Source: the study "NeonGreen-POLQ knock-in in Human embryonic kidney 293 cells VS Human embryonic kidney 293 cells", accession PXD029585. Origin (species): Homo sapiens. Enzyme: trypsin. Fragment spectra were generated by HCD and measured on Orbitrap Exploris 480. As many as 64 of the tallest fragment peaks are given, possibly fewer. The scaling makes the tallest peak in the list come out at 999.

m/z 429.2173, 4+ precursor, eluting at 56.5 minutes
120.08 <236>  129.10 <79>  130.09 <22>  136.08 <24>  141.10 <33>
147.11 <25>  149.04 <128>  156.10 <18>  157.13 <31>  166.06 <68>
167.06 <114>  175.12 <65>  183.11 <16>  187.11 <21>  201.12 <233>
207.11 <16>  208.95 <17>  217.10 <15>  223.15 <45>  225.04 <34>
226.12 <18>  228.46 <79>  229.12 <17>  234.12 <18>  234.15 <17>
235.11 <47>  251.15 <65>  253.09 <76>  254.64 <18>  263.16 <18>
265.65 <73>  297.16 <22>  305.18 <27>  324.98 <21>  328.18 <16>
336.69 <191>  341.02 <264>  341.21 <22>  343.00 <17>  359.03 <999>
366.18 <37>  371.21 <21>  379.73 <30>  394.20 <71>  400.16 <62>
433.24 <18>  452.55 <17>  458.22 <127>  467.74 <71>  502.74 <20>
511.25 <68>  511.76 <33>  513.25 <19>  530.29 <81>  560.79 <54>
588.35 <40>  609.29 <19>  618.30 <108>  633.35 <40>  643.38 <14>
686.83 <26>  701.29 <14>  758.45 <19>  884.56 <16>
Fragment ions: 120.08: Imm-F | 130.09: y3 3+ | 175.12: y1 | 201.12: a2 | 229.12: b2 | 254.64: y4-NH3 2+ | 263.16: y4 2+ | 328.18: y5-NH3 2+ | 336.69: y5 2+ | 366.18: internal-IHD | 371.21: y3-NH3 | 394.20: y6 2+ | 400.16: internal-DFH | 458.22: y11 3+ | 467.74: y7 2+ | 502.74: y8-NH3 2+ | 511.25: y8 2+ | 560.79: y9 2+ | 609.29: y10-H2O 2+ | 618.30: y10 2+ | 686.83: y11 2+
ID: DLIHDVSFDFHGRR
Estimated confidence: secure, 99%
Theoretical neutral mass: 1712.8383 Da
Precursor mass error: +1.0 ppm
Explained intensity: 35%
Cleavages seen: 11 of 13
Taxon: Homo sapiens
Neutral mass: 1712.840 Da